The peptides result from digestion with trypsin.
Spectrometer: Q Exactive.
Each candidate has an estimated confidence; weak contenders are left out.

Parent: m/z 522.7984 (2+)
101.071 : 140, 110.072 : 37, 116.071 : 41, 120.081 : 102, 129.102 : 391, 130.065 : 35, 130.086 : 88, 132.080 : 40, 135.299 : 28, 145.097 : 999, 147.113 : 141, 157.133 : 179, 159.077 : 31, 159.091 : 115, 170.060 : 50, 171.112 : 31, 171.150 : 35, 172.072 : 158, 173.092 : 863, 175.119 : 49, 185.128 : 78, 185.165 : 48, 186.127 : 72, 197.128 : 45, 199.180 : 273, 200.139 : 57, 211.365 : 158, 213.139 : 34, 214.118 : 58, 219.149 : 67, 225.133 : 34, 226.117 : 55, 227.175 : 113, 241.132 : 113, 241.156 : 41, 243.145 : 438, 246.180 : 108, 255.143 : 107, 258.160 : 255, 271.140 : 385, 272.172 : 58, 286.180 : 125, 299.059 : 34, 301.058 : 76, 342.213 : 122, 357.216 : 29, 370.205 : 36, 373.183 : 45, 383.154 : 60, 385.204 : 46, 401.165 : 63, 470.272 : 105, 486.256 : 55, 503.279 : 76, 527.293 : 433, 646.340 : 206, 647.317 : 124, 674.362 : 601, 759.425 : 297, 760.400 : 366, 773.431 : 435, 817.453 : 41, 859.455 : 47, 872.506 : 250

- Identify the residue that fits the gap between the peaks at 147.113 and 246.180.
  gap=99.067; residue=valine (V); residue mass=99.068

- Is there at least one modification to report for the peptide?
  Yes, the peptide is modified: methylation on E5.

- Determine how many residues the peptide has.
  Number of residues: 9.

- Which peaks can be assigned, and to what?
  {"145.097": "a2+", "173.092": "b2+", "129.102": "y1-H2O+", "759.425": "y6+", "872.506": "y7+", "646.340": "y5+", "147.113": "y1+", "101.071": "imm. Q", "286.180": "b3+", "246.180": "y2+", "130.086": "y1-NH3+", "503.279": "y4+", "401.165": "internal E[+14.0157]QE", "383.154": "internal E[+14.0157]QE-H2O", "486.256": "y4-NH3+", "357.216": "y3-H2O+"}

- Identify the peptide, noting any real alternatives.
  {"TALLE[+14.0157]QEVK": 0.90}